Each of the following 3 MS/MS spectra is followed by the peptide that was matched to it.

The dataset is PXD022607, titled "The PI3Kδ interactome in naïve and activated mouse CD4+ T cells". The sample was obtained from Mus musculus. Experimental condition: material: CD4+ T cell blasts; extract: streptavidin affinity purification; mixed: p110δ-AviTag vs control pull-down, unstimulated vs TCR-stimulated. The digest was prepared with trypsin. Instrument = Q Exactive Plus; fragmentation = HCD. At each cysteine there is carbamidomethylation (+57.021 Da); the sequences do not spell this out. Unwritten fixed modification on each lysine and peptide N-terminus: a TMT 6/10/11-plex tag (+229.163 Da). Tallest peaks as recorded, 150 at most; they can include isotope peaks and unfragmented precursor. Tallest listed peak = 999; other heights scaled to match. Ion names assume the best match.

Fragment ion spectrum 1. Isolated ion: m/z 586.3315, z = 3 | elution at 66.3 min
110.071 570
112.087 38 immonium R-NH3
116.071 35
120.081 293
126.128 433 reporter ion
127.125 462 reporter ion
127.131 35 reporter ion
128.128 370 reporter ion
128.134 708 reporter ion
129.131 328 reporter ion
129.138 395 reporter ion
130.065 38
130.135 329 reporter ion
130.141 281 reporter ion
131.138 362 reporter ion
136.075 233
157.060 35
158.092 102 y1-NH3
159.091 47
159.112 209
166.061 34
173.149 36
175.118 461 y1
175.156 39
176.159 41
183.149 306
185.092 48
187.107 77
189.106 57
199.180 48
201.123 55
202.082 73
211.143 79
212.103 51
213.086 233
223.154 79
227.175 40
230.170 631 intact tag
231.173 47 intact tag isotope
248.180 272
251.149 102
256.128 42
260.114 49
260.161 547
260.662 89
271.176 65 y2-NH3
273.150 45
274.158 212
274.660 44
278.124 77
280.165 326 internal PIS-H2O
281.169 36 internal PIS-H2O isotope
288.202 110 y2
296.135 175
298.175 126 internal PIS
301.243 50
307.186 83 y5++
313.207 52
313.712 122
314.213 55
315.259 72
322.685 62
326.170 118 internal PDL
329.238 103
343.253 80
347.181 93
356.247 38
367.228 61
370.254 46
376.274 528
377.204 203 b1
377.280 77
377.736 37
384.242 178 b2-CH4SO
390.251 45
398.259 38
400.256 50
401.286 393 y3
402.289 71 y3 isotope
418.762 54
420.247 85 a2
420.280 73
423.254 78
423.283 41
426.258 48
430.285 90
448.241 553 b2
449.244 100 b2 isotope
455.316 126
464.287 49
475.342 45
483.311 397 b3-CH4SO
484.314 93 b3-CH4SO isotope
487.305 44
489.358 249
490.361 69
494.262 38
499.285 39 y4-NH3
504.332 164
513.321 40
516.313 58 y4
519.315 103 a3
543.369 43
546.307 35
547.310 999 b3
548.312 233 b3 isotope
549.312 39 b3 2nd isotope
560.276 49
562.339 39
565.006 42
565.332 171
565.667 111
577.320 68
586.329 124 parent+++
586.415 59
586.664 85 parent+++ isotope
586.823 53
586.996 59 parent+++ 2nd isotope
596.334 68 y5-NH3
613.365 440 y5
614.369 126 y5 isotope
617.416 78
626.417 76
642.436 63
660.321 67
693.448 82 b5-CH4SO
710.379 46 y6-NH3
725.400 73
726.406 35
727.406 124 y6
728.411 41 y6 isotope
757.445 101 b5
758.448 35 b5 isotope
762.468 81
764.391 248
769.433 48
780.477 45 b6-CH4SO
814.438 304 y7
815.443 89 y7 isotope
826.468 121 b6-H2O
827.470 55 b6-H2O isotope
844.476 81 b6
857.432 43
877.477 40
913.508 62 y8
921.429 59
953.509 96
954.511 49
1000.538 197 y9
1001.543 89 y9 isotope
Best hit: M[+15.9949]AVPISVSNPDLLR
P(correct): 0.99
Mods: oxidation on M1
Calculated monoisotopic mass: 1755.9756 Da
Mass error: -1.7 ppm
Bonds covered: 12 of 13
Species: Mus musculus
Neutral mass: 1755.973 Da

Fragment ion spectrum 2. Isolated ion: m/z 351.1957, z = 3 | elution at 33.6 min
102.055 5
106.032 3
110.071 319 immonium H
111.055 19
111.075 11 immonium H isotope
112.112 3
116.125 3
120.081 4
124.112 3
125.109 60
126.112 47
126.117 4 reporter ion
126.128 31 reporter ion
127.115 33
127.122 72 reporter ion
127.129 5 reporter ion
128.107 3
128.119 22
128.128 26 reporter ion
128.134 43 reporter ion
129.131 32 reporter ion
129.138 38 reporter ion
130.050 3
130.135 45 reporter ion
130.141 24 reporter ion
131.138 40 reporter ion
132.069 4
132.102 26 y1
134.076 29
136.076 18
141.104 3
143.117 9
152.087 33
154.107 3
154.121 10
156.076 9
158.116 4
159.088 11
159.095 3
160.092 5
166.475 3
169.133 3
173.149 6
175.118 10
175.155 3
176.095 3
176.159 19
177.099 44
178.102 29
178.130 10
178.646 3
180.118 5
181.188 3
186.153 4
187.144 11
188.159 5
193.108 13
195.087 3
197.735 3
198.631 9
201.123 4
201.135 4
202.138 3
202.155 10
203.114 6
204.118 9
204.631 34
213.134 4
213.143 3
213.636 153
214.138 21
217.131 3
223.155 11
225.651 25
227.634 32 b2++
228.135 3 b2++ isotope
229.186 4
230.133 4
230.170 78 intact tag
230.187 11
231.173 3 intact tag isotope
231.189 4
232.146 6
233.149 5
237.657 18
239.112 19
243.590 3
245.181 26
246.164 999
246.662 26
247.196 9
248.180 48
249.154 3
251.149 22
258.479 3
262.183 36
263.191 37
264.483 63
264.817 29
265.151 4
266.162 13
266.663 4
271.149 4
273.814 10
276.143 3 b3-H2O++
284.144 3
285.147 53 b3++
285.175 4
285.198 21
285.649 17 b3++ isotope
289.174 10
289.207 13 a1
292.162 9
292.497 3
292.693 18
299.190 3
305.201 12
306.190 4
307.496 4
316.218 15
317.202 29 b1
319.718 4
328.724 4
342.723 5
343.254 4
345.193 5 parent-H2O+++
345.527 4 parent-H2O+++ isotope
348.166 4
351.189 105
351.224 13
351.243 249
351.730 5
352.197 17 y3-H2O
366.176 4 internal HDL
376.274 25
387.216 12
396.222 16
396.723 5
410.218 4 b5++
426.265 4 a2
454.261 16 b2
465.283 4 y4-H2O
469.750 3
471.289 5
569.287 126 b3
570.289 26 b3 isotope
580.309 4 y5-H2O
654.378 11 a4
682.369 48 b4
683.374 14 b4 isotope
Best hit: SHDLHTL
P(correct): 0.90
Mods: only the fixed ones
Calculated monoisotopic mass: 1050.5661 Da
Mass error: -0.8 ppm
Bonds covered: 6 of 6
Species: Mus musculus
Neutral mass: 1050.565 Da

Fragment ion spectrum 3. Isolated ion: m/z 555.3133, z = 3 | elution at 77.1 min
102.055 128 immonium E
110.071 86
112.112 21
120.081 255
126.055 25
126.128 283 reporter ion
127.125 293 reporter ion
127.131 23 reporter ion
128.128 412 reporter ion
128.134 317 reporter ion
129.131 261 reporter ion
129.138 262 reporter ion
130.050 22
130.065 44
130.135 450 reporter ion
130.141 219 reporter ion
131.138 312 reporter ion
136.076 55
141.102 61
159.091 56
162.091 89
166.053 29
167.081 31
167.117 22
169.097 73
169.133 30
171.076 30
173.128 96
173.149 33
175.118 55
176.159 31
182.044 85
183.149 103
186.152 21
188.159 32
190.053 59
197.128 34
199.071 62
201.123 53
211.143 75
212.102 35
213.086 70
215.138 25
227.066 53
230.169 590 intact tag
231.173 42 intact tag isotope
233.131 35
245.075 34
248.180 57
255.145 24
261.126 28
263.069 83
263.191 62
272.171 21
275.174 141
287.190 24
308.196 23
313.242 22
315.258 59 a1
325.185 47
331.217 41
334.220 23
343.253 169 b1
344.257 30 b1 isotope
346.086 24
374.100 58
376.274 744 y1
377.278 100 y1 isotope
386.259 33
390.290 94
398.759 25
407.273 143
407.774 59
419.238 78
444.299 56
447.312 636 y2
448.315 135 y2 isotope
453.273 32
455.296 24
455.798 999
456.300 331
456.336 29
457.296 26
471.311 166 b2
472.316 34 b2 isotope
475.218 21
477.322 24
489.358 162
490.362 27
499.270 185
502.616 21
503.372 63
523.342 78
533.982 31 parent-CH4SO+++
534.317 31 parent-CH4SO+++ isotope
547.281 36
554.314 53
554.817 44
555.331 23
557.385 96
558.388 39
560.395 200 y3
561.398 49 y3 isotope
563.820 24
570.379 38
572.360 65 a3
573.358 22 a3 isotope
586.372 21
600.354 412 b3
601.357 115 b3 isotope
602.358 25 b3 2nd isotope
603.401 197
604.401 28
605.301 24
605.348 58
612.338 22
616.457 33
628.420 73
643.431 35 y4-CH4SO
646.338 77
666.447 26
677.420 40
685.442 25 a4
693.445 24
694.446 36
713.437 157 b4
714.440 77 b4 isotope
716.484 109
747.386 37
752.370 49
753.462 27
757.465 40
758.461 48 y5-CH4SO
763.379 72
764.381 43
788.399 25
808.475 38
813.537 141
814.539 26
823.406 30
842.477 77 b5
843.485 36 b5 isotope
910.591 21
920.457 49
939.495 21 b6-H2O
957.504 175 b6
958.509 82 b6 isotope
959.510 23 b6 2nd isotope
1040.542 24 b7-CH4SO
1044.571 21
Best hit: IQELEDM[+15.9949]LAK
P(correct): 0.99
Mods: oxidation on M7
Calculated monoisotopic mass: 1662.9268 Da
Mass error: -5.2 ppm
Bonds covered: 9 of 9
Species: Mus musculus
Neutral mass: 1662.918 Da